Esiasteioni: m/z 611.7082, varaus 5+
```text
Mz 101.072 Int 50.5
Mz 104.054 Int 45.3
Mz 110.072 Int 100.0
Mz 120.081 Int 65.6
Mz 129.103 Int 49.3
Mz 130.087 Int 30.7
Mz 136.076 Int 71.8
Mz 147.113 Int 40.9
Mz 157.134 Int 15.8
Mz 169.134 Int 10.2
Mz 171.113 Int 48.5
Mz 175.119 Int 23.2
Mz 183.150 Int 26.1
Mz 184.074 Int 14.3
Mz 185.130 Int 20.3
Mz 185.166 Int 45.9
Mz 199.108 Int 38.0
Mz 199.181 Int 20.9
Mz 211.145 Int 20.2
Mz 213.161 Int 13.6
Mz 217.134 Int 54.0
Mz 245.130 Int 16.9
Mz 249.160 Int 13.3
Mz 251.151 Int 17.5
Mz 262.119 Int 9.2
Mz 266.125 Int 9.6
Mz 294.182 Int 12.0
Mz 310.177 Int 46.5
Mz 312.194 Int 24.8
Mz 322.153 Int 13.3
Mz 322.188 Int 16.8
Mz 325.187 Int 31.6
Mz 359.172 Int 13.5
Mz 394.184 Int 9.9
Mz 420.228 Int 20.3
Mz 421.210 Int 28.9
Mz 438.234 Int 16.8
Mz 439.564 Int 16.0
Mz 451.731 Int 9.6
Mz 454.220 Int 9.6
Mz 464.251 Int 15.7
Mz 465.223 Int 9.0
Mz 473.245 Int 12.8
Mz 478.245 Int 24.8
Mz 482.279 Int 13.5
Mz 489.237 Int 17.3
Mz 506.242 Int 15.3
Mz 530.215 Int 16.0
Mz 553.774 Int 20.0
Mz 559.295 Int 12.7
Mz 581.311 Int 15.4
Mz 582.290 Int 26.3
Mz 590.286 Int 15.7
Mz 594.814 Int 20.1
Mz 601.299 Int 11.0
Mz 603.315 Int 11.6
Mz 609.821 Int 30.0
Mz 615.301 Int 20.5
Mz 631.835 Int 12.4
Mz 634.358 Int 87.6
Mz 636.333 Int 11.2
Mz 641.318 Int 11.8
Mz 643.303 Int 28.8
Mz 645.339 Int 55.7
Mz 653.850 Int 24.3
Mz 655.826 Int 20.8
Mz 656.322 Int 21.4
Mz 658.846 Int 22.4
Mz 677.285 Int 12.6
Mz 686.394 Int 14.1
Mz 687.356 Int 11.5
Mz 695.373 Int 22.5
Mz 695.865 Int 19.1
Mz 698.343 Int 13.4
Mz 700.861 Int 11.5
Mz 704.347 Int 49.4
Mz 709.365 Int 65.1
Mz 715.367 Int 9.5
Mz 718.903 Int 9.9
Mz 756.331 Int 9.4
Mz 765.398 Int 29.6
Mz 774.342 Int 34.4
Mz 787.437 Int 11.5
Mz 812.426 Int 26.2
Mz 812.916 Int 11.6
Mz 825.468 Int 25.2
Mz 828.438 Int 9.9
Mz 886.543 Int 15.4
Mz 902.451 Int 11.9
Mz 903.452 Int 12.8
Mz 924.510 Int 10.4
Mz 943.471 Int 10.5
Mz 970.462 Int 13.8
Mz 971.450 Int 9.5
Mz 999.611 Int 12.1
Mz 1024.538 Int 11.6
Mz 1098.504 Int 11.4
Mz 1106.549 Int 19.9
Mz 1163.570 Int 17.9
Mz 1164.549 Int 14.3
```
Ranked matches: {"TPLYDLHLAHGAQMVPFGGFHMPVQYK": 0.99}
Chemical formula: C143H208N36O35S2 | Precursor mass error: +0.1 ppm | Backbone bonds with an ion: 18 of 26 | Species: Neurospora crassa | Neutral mass: 3053.505 Da | Stretches of unproven order: T1-P2, Y4-D5, L6-A9, M14-V15, G19-F20, P23-V24
Fragment assignments: 147.11 is y1, 310.18 is y2, 438.23 is y3, 634.36 is y5, 765.40 is y6, 902.45 is y7, 451.73 is y7^2+, 1106.55 is y9, 553.77 is y9^2+, 1163.57 is y10, 582.29 is y10^2+, 655.83 is y11^2+, 704.35 is y12^2+, 199.11 is b2, 312.19 is b3, 590.29 is b5, 1024.54 is b9, 581.31 is b10^2+, 609.82 is b11^2+, 645.34 is b12^2+, 709.37 is b13^2+, 473.25 is b13^3+, 129.10 is y1-18, 130.09 is y1-17, 420.23 is y3-18, 421.21 is y3-17, 294.18 is b3-18, 636.33 is b12-18^2+, 700.86 is b13-17^2+, 171.11 is a2, 157.13 is LA-28 internal, 183.15 is PL-28 internal, 185.13 is LA internal, 211.15 is PL internal, 217.13 is PF-28 internal, 245.13 is PF internal, 251.15 is LH internal, 262.12 is FGG internal, 266.13 is AHG internal, 322.19 is HLA internal, 325.19 is PVQ internal, 359.17 is PFGG internal, 394.18 is HGAQ internal, 489.24 is PLYD internal, 506.24 is PFGGF internal, 643.30 is PFGGFH internal, 101.07 is Imm-Q, 104.05 is Imm-M, 110.07 is Imm-H, 120.08 is Imm-F, 136.08 is Imm-Y, 656.32 is y11^2+ isotope, 903.45 is y7 isotope

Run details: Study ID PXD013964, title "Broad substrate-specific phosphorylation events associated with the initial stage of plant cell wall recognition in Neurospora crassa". In terms of species, the sample is from Neurospora crassa. Experimental condition: strain: FGSC 2489; genotype: wild type; medium: Vogel's salts, pre-grown on 2% sucrose; treatment: cellobiose; dose: 0.5%; time: 2 minute. For digestion, trypsin was used. Instrument | Q Exactive.